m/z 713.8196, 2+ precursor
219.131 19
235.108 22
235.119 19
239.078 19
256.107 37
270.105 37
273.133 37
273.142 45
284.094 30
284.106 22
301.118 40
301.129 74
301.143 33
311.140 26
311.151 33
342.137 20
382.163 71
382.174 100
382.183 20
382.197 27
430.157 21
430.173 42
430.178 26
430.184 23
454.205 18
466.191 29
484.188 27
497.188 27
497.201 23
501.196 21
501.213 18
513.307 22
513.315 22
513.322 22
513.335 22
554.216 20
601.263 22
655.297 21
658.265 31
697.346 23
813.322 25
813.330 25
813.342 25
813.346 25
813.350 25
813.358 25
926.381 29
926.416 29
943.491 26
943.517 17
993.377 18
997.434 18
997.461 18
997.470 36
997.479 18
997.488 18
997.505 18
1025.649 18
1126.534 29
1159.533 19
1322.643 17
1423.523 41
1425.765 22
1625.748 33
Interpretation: NWEAITGTGDPEH
Match confidence: 99%
Molecular formula: C61H87N17O23 | Error: +6.0 ppm | Share of listed intensity explained: 28% | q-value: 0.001 | Source protein: Cation-independent mannose-6-phosphate receptor (IGF2R, P11717) | Protein's organism: Homo sapiens
Explained peaks:
382.174	y3
497.201	y4
554.216	y5
813.342	y8
926.416	y9
997.461	y10
301.129	b2
430.173	b3
501.213	b4
284.106	b2-NH3
484.188	b4-NH3
697.346	b6-H2O
273.133	a2
270.105	GDP internal

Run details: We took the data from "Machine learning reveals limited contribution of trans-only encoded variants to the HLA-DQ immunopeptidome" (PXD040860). Sampled organism(s): Homo sapiens. Sample details: run type: fraction series; strain: IHW09063; material: HLA-homozygous B lymphoblastoid cells; medium: RPMI with 15% fetal bovine serum and sodium pyruvate; extract: HLA-DQ-bound peptides (SPVL3 antibody affinity eluate); fraction: RP-HPLC fraction 19. Undigested sample; no protease applied. The data come from TripleTOF 5600.